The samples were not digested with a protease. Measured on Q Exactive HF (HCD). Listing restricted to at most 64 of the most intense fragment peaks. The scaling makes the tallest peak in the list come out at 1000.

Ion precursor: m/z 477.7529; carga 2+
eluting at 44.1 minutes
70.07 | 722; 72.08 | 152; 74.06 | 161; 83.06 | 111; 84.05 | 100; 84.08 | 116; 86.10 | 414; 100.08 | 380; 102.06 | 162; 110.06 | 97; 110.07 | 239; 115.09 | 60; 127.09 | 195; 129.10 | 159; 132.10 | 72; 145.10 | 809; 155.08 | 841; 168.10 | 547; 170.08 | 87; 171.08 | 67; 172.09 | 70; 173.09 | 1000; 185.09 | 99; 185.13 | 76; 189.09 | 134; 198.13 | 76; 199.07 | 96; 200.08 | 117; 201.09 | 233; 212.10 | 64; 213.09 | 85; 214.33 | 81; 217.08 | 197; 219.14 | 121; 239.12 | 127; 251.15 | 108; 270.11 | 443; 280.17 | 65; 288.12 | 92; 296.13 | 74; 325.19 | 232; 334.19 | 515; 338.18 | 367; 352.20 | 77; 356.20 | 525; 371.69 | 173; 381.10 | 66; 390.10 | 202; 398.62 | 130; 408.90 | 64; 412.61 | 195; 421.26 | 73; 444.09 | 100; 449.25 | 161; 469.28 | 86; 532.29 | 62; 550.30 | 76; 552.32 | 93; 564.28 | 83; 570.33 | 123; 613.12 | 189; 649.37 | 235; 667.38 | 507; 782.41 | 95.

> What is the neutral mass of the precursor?
953.491 Da, i.e. (m/z − 1.00728) × 2.

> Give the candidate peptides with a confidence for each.
ATDPTIHTV (very strong, 99%)

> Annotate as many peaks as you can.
{"219.14": "y2", "356.20": "y3", "469.28": "y4", "570.33": "y5", "667.38": "y6", "334.19": "y6++", "782.41": "y7", "173.09": "b2", "288.12": "b3", "100.08": "y1-H2O", "338.18": "y3-H2O", "552.32": "y5-H2O", "649.37": "y6-H2O", "325.19": "y6-H2O++", "155.08": "b2-H2O", "270.11": "b3-H2O", "145.10": "a2", "185.09": "internal DP-CO", "189.09": "internal TD-CO", "199.07": "internal TD-H2O", "213.09": "internal DP", "217.08": "internal TD", "239.12": "internal HT", "251.15": "internal IH", "352.20": "internal TIH", "449.25": "internal PTIH", "550.30": "internal PTIHT", "70.07": "immonium P", "72.08": "immonium V", "74.06": "immonium T", "86.10": "immonium L/I", "110.07": "immonium H"}